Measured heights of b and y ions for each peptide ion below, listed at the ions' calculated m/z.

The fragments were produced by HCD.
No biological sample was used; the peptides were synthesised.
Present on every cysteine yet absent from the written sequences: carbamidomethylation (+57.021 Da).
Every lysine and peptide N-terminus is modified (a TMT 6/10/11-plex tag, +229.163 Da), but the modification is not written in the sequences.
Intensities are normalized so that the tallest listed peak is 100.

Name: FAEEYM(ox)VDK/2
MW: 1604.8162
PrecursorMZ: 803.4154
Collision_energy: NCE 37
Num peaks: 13
376.2757 100 y1
377.2386 46 b1
448.2757 33 b2
491.3027 26 y2
577.3184 47 b3
590.3711 20 y3
706.3609 67 b4
737.4065 2 y4
869.4243 35 b5
900.4698 1 y5
1016.4597 3 b6
1229.5922 2 y8
1230.5551 3 b8

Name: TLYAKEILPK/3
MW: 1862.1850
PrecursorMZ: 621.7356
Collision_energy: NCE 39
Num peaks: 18
237.1679 4 y2++
331.2179 28 b1
376.2757 21 y1
444.3019 16 b2
473.3285 100 y2
518.3338 11 b5++
582.8551 44 b6++
586.4125 15 y3
593.4022 6 y6++
607.3653 11 b3
628.9208 8 y7++
639.3971 30 b7++
678.4024 6 b4
695.9391 22 b8++
699.4966 5 y4
710.4524 8 y8++
766.9944 8 y9++
828.5392 4 y5

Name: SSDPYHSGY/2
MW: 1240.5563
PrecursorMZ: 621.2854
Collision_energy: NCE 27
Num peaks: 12
182.0812 5 y1
326.1347 3 y3
458.7217 59 b6++
463.1936 22 y4
502.2378 44 b7++
519.2612 100 b3
530.7485 21 b8++
616.3140 6 b4
626.2569 3 y5
723.3097 47 y6
779.3773 87 b5
916.4362 11 b6

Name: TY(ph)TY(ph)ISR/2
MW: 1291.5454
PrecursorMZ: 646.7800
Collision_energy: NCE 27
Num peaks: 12
175.1190 100 y1
262.1510 58 y2
331.2179 25 b1
375.2350 15 y3
574.2476 17 b2
618.2647 8 y4
675.2952 10 b3
719.3124 8 y5
918.3249 26 b4
962.3420 14 y6
1031.4089 40 b5
1118.4409 22 b6

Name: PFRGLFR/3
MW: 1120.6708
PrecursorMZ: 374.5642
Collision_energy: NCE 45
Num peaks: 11
175.1190 100 y1
218.1394 4 y3++
315.6999 23 b3++
322.1874 27 y2
324.7007 1 y5++
327.2230 7 b1
344.2106 8 b4++
398.2348 5 y6++
435.2714 8 y3
474.2914 24 b2
492.2929 46 y4

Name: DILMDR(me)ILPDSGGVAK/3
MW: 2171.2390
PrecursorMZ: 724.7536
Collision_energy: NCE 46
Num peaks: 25
345.1971 100 b1
376.2757 61 y1
447.3128 44 y2
458.2812 51 b2
480.2716 11 y8++
494.2784 12 b6++
536.8137 4 y9++
546.3813 5 y3
571.3653 58 b3
593.3557 9 y10++
607.3624 4 b8++
660.4242 12 y5
678.4141 5 y11++
702.4058 26 b4
713.4023 13 b10++
747.4562 31 y6
785.4290 7 b12++
813.9398 7 b13++
817.4327 41 b5
862.4832 9 y7
863.4740 5 b14++
914.5318 5 y15++
959.5359 18 y8
1185.7041 4 y10
1425.7974 4 b10

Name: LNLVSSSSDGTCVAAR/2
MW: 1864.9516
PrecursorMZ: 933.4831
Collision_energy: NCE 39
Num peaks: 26
175.1190 52 y1
246.1561 8 y2
317.1932 12 y3
343.2543 58 b1
416.2616 8 y4
457.2972 94 b2
570.3813 59 b3
576.2922 5 y5
669.4497 39 b4
677.3399 3 y6
734.3614 100 y7
756.4817 13 b5
843.5137 6 b6
849.3883 3 y8
930.5458 4 b7
936.4203 4 y9
1017.5778 2 b8
1023.4524 5 y10
1110.4844 7 y11
1132.6047 10 b9
1189.6262 2 b10
1197.5165 21 y12
1290.6738 3 b11
1296.5848 10 y13
1409.6689 4 y14
1523.7118 5 y15

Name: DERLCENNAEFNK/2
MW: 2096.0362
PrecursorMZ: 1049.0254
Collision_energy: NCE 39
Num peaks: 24
345.1971 20 b1
376.2757 44 y1
474.2397 10 b2
490.3187 22 y2
630.3409 12 b3
630.7957 4 b8++
637.3871 31 y3
666.3142 2 b9++
730.8355 6 b10++
743.4249 3 b4
766.4297 11 y4
804.3697 4 b11++
812.4092 18 y11++
837.4668 10 y5
876.9305 100 y12++
951.5097 5 y6
1032.4982 11 b6
1065.5526 8 y7
1146.5411 3 b7
1194.5952 3 y8
1260.5840 4 b8
1354.6259 3 y9
1460.6637 5 b10
1467.7100 3 y10

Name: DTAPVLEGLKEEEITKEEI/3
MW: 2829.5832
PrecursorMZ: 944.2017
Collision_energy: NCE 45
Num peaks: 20
345.1971 100 b1
374.2261 6 y4++
446.2448 93 b2
517.2819 83 b3
614.3347 21 b4
713.4031 36 b5
741.9503 4 b10++
747.4450 9 y4
806.4716 3 b11++
826.4872 11 b6
848.4927 12 y5
853.4849 2 y10++
870.9929 3 b12++
935.5141 3 b13++
955.5298 9 b7
961.5767 4 y6
1012.5513 7 b8
1090.6193 3 y7
1125.6353 5 b9
1219.6619 2 y8

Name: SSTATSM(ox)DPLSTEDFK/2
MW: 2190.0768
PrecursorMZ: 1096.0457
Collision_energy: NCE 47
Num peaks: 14
317.2022 85 b1
376.2757 59 y1
404.2343 80 b2
505.2820 93 b3
523.3442 100 y2
576.3190 61 b4
638.3711 18 y3
677.3668 33 b5
764.3987 14 b6
767.4137 12 y4
868.4614 6 y5
955.4934 8 y6
1026.4611 3 b8
1165.6302 7 y8

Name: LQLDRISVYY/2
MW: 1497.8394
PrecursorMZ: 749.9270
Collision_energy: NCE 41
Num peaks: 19
182.0812 16 y1
343.2543 54 b1
345.1445 27 y2
428.2661 49 b5++
471.3128 75 b2
484.8082 7 b6++
528.3242 34 b7++
577.8584 9 b8++
584.3969 51 b3
659.3900 14 b9++
699.4238 100 b4
800.4301 95 y6
855.5250 5 b5
915.4570 12 y7
968.6090 8 b6
1028.5411 20 y8
1055.6411 9 b7
1154.7095 6 b8
1156.5997 35 y9

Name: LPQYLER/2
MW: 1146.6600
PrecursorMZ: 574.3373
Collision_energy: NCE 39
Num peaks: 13
175.1190 71 y1
304.1616 6 y2
343.2543 78 b1
403.2138 4 y6++
417.2456 4 y3
440.3070 3 b2
568.3656 44 b3
580.3090 8 y4
708.3675 5 y5
731.4290 32 b4
805.4203 100 y6
844.5130 11 b5
973.5556 12 b6

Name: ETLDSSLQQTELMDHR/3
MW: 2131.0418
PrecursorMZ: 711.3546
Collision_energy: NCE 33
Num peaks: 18
175.1190 16 y1
312.1779 100 y2
359.2128 6 b1
427.2048 9 y3
460.2605 12 b2
558.2453 13 y4
573.3445 19 b3
671.3293 21 y5
688.3715 34 b4
775.4035 23 b5
800.3719 18 y6
862.4355 68 b6
901.4196 30 y7
975.5196 28 b7
1029.4781 20 y8
1103.5781 17 b8
1157.5367 9 y9
1231.6367 2 b9